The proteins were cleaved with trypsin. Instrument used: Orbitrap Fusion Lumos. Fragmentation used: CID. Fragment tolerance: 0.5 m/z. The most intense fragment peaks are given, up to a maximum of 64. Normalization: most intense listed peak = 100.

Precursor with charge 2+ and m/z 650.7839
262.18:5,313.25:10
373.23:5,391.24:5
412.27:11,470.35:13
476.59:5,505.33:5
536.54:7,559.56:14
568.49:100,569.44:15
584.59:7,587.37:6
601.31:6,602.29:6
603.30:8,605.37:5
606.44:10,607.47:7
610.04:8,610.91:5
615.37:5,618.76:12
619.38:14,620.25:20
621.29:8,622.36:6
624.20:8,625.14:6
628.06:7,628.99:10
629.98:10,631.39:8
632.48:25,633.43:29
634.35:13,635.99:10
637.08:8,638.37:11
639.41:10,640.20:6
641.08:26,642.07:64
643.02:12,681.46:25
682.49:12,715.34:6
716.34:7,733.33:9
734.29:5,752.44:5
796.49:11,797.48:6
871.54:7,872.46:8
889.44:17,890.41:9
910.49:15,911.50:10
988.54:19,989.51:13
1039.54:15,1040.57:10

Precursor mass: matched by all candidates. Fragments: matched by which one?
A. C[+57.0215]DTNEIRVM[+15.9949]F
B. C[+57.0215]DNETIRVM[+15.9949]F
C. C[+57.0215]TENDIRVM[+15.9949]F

C[+57.0215]TENDIRVM[+15.9949]F, listed as C. b and y ion matches: 8 for A, 10 for B and 14 for C.

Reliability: almost certain
Identified fragments: 262.18 = b2, 313.25 = y2, 373.23 = b3-H2O, 391.24 = b3, 412.27 = y3, 505.33 = b4, 568.49 = y4 or b9 2+, 602.29 = b5-H2O, 603.30 = b5-NH3, 620.25 = b5, 621.29 = b5 13C, 642.07 = prec-H2O 2+, 681.46 = y5, 682.49 = y5 13C, 715.34 = b6-H2O, 716.34 = b6-NH3, 733.33 = b6, 734.29 = b6 13C, 796.49 = y6, 797.48 = y6 13C, 871.54 = b7-H2O, 872.46 = b7-NH3, 889.44 = b7, 890.41 = b7 13C, 910.49 = y7, 911.50 = y7 13C, 988.54 = b8, 989.51 = b8 13C, 1039.54 = y8, 1040.57 = y8 13C